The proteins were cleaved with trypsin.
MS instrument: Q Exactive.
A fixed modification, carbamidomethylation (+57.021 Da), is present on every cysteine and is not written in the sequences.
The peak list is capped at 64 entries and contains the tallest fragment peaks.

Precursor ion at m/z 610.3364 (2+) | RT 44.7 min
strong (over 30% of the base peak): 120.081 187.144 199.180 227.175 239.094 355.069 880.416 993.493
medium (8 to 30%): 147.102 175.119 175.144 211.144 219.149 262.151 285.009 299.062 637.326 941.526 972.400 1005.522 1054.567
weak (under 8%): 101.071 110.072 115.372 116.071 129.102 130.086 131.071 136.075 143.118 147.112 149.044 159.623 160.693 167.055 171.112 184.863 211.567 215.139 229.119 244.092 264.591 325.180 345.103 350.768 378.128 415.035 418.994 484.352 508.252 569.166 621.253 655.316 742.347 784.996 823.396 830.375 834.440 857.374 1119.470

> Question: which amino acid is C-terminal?
The residue is arginine (R).

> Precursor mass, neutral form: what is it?
In daltons, 1218.658, from (m/z − 1.00728) × 2.

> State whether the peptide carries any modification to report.
None to report.

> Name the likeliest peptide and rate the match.
LLIGGEFVESR
Match probability: 99%

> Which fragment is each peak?
- y1, 175.12
- y2, 262.15
- y5, 637.33
- y7, 823.40
- y8, 880.42
- y9, 993.49
- b2, 227.18
- a2, 199.18
- int. GGE, 244.09
- imm. F, 120.08